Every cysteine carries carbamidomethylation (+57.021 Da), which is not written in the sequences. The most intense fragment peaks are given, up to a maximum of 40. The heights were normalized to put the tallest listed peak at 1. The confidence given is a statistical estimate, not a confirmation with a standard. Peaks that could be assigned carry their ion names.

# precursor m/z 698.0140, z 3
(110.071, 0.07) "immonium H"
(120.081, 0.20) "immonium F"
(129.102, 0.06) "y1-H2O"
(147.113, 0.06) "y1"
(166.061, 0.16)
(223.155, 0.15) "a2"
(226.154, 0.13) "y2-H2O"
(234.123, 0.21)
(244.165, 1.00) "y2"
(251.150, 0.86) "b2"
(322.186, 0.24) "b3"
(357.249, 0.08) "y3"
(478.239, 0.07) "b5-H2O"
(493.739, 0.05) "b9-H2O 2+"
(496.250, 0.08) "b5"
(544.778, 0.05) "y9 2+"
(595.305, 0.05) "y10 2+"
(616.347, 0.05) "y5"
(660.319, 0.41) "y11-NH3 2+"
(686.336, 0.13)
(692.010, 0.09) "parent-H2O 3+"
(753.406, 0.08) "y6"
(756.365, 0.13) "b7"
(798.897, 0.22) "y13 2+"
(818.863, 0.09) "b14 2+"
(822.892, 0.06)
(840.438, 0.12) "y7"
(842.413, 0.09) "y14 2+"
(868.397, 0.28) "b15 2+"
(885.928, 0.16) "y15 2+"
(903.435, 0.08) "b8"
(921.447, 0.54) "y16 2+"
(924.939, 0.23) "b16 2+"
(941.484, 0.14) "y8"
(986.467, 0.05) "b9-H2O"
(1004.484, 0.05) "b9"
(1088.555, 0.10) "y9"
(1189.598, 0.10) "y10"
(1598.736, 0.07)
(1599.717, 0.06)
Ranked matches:
  LHASSPYFTFTSHCVIPK	secure
Monoisotopic mass: 2091.0248 Da
Measured neutral mass: 2091.020 Da
Residues whose order the peaks leave open: L1-H2, P6-Y7

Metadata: Experimental condition: run type: standard. Peptides were fragmented with HCD. These are synthetic peptides, not a digest.